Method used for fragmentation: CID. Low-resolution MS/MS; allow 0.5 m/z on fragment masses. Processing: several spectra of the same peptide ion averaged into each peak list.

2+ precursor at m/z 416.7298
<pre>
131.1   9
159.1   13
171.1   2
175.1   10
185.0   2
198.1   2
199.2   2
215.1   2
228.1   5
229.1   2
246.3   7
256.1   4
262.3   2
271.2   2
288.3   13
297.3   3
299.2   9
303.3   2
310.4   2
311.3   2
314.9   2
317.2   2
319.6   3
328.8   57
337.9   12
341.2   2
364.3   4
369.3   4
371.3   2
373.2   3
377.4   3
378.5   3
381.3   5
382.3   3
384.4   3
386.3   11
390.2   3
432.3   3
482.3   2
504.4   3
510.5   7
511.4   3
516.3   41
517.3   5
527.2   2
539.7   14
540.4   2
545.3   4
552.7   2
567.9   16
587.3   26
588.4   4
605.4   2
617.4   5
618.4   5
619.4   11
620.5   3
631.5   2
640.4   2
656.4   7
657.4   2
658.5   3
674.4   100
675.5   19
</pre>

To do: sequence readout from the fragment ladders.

Converting the precursor at m/z 416.7298 (2+) to neutral mass gives 831.445 Da.

Starting from water plus a proton (19.018), the y series reads from the C-terminus:
y1 175.1: +156.1 = R
y2 288.3: +113.2 = L/I
y4 516.3: +228.0 = a gap, perhaps D + L/I, or E + V, or M + P, or N + N
y5 587.3: +71.0 = A
y6 674.4: +87.1 = S
What remains between the final y ion and the whole peptide (MH+)? 158.1 = a gap, perhaps A + S, or G + T

Take a proton (1.007) as the start and read the b series from the N-terminus:
b2 159.1: +158.1 = a gap, perhaps A + S, or G + T
b4 317.2: +158.1 = a gap, perhaps A + S, or G + T
b5 432.3: +115.1 = D
b6 545.3: +113.0 = L/I
b7 658.5: +113.2 = L/I
Remaining mass between the last b ion and MH+ - H2O: 155.9 = R

Result: {158.1}SADLLR, incomplete where a mass is shown. L = Leu or Ile.

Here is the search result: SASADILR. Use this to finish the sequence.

- SA: calculated 158.069, observed 158.1
Calculated mass 831.445 Da; observed 831.445 Da.

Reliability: 0.99
Peak labels: 175.1 = y1 | 288.3 = y2 | 516.3 = y4 | 587.3 = y5 | 674.4 = y6 | 337.9 = y6(2+) | 159.1 = b2 | 317.2 = b4 | 432.3 = b5 | 545.3 = b6 | 658.5 = b7 | 271.2 = y2-NH3 | 656.4 = y6-H2O | 328.8 = y6-H2O(2+) | 228.1 = b3-H2O | 299.2 = b4-H2O | 527.2 = b6-H2O | 640.4 = b7-H2O | 131.1 = a2 | 588.4 = y5+i | 675.5 = y6+i